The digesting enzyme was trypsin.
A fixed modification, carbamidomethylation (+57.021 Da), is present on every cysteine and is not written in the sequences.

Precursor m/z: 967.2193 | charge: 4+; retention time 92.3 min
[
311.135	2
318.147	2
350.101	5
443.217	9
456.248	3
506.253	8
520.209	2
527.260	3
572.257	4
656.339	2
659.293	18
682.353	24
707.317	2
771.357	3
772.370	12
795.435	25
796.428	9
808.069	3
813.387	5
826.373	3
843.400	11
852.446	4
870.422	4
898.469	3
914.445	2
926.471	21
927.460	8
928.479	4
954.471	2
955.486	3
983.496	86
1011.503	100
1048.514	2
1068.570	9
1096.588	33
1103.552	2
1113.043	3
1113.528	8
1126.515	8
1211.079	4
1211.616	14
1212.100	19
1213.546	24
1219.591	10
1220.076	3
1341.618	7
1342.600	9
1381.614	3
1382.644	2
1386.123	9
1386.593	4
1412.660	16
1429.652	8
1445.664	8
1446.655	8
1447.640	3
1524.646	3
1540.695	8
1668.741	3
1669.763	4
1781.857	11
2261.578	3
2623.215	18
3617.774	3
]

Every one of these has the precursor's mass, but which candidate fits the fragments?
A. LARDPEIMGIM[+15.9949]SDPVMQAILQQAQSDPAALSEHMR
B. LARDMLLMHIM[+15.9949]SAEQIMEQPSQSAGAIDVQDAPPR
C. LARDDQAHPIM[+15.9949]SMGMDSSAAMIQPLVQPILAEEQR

A

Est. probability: 90%
Alternatives: LARDPEIMGIMSDPVM[+15.9949]QAILQQAQSDPAALSEHMR: 10%
Annotated peaks, taking the likeliest candidate: internal GIM[+15.9949] (318.147), internal M[+15.9949]SD (350.101), y3 (443.217), b4 (456.248), y9²⁺ (506.253), internal PVMQA (527.260), y4 (572.257), y5 (659.293), b6 (682.353), y6 (772.370), b7 (795.435), y7-NH3 (826.373), y7 (843.400), y8 (914.445), b8 (926.471), b9 (983.496), y9 (1011.503), b10 (1096.588), y20²⁺ (1113.043), y10 (1126.515), y22²⁺ (1211.079), y11 (1213.546), y12 (1341.618), y13 (1412.660), b13 (1445.664), y14 (1540.695), y15 (1668.741), y16 (1781.857), y24 (2623.215)